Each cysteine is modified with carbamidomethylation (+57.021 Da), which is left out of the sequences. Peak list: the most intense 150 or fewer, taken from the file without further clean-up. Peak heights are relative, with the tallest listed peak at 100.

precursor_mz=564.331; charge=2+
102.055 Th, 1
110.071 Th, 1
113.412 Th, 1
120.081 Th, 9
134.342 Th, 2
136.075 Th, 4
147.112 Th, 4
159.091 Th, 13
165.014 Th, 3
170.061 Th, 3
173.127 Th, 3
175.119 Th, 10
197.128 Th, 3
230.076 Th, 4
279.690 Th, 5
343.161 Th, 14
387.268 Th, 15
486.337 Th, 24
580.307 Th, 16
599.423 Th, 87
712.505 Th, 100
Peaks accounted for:
y(1) +R	175.12
y(3) +LV	387.27
y(4) +V	486.34
y(5) +L	599.42
y(6) +L	712.51
b(2) +DN	230.08
imm W	159.09
Possible identities:
1. DNWLLVLVR [confident]
Modified residues: none; Monoisotopic mass: 1126.6499 Da; Share of listed intensity explained: 79%; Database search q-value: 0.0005; Precursor neutral mass: 1126.647 Da

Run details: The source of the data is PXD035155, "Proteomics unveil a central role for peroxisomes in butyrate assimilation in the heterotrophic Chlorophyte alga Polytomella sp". The origin of the sample is Polytomella sp. SAG 198.80. Conditions of this sample: strain: SAG 198.80; material: cells; medium: HAP medium with acetate (1 gC/L); time: exponential growth phase. Peptides were generated by digestion with trypsin. Instrument = Q Exactive HF.